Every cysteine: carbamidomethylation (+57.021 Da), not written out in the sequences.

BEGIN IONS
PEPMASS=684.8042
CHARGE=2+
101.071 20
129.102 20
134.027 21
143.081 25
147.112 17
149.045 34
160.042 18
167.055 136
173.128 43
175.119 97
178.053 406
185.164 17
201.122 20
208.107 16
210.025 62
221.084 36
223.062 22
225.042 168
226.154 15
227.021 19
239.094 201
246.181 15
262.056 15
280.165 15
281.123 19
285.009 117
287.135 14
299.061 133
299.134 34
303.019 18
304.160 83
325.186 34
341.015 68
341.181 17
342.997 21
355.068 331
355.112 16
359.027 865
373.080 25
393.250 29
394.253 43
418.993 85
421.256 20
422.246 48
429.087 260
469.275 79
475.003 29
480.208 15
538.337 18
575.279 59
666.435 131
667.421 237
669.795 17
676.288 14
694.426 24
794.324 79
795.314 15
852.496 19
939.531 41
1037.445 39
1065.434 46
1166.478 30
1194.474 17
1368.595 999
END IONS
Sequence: no peptide assigned
Precursor neutral mass: 1367.594 Da

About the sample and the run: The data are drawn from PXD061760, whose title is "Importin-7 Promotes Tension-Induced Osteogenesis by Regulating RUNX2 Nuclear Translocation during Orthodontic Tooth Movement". The sample originates from Rattus norvegicus. Protease for the digest: trypsin. These spectra were measured on Q Exactive. These are deconvoluted peaks, so an ion of higher charge, the precursor included, can appear at its 1+ m/z.